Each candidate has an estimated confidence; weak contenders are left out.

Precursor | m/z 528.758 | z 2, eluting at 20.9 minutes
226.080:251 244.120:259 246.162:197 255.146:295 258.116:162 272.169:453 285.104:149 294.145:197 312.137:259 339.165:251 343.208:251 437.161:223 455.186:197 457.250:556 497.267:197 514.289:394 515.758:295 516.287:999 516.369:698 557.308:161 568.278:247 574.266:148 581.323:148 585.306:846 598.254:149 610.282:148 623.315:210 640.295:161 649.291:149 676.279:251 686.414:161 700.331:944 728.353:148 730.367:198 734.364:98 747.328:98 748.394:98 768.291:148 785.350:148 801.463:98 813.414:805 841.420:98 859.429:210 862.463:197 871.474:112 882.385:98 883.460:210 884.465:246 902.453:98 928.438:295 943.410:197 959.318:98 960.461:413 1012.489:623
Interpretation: QDLDQNAPR
Confidence: 99%
Mods: none
Formula: C42H69N15O17
Bonds covered: 8 of 8
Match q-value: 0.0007
Order not shown by the fragments: none
Labelled peaks: 272.169 y2, 343.208 y3, 457.250 y4, 585.306 y5, 700.331 y6, 813.414 y7, 928.438 y8, 882.385 b8, 255.146 y2-NH3, 568.278 y5-NH3, 226.080 b2-H2O, 339.165 b3-H2O

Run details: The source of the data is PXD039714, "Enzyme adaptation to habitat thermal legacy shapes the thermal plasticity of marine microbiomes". Sample conditions: organism: marine sediment microbial community; material: marine sediment proteome. The sample was digested using trypsin. Spectra were acquired on TripleTOF 5600.